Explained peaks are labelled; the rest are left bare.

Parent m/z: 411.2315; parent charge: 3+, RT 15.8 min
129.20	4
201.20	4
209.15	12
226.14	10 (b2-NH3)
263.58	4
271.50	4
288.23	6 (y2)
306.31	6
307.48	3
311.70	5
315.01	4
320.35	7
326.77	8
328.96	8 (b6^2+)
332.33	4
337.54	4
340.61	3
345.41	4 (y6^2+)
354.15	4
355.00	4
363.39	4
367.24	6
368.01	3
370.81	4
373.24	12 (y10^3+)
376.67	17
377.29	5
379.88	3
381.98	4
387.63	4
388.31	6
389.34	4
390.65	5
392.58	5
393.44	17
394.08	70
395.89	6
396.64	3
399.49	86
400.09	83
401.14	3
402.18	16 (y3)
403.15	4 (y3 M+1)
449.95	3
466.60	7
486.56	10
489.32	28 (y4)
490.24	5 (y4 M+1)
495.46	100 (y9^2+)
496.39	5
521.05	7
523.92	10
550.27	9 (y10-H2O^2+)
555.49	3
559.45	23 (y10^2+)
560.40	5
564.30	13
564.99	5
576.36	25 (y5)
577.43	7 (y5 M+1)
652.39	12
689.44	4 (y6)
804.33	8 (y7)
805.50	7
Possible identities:
- NKGKDLSSNLR - near certain, 99%
PTMs: none
Calculated monoisotopic mass: 1230.6680 Da
Mass error: +3.7 ppm
Share of listed intensity explained: 35%
Cleavages seen: 8 of 10
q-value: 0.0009
Order not fixed by the main ion series: G3-K4, L10-R11

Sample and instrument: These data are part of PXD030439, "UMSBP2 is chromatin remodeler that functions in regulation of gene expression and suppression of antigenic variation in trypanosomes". The sample originates from Trypanosoma brucei. Conditions of this sample: material: cell lysate; treatment: affinity pull-down with TbUMSBP2 bait; extract: high-salt eluate, SDS-PAGE gel band, tryptic digest. Protease used: trypsin. The measurements used LTQ Orbitrap as the mass spectrometer and CID for fragmentation. Expect fragment mass errors of up to 0.5 m/z.